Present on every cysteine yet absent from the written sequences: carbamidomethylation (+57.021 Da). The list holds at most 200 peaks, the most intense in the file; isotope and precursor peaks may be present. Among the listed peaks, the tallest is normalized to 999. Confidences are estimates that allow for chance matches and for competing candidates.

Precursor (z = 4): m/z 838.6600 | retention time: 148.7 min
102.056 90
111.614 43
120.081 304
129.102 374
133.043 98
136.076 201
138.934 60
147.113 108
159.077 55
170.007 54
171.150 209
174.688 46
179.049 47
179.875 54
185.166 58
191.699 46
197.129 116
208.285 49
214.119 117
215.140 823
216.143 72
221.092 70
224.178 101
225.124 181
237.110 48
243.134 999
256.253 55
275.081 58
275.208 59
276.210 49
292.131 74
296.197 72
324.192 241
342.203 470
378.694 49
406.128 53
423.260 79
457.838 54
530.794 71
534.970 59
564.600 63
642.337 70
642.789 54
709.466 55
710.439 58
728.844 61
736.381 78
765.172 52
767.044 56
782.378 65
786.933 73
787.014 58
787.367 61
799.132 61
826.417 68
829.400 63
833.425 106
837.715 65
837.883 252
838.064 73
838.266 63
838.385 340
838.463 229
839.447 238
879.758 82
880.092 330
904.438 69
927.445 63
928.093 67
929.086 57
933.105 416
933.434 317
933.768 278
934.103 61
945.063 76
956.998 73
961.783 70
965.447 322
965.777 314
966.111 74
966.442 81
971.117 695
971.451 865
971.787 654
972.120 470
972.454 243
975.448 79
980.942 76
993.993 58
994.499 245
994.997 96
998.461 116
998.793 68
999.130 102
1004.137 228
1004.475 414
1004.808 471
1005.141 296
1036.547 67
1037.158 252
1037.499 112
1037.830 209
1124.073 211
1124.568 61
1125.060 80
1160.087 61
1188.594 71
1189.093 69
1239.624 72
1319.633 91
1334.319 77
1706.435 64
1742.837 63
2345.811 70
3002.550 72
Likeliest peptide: ELVVNCCTEFIHLISSEANEICNKSEKK [90%]
Matched intensity: 59% | Backbone bonds with an ion: 11 of 27 | From protein: Protein Dr1 (DR1, Q01658) | Residues: 37-64 | Protein's organism: Homo sapiens | Measured neutral mass: 3350.611 Da | Stretches of unproven order: E1-L2, F10-I11, H12-E26
Fragment ions: 102.056 -> a1; 120.081 -> imm(F); 129.102 -> y1-18; 133.043 -> imm(C(cam)); 147.113 -> y1; 214.119 -> VN internal; 215.140 -> a2; 216.143 -> a2 iso1; 225.124 -> b2-18; 243.134 -> b2; 275.081 -> NC internal; 275.208 -> y2; 324.192 -> b3-18; 342.203 -> b3; 423.260 -> b4-18; 826.417 -> y21^3+; 879.758 -> y22^3+; 933.105 -> y23^3+; 933.434 -> y23^3+ iso1; 933.768 -> y23^3+ iso2; 934.103 -> y23^3+ iso3; 971.117 -> y24^3+; 971.451 -> y24^3+ iso1; 971.787 -> y24^3+ iso2; 972.120 -> y24^3+ iso3; 993.993 -> y17^2+; 1004.137 -> y25^3+; 1004.475 -> y25^3+ iso1; 1004.808 -> y25^3+ iso2; 1005.141 -> y25^3+ iso3; 1037.158 -> y26^3+; 1037.499 -> y26^3+ iso1; 1037.830 -> y26^3+ iso2; 1124.073 -> y19^2+; 1124.568 -> y19^2+ iso1; 1125.060 -> y19^2+ iso2; 1188.594 -> y20^2+; 1189.093 -> y20^2+ iso1

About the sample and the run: The origin of the sample is Homo sapiens. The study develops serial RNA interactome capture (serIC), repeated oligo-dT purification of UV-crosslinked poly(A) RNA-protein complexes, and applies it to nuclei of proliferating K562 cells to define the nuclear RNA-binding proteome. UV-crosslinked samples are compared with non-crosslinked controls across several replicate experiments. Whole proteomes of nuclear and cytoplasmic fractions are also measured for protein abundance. Recorded for this sample: strain: K562; material: cytoplasmic fraction; extract: total protein; method: nanoLC-MS/MS Q Exactive Plus, data-dependent. enzyme=trypsin. Peptide fragmentation: HCD.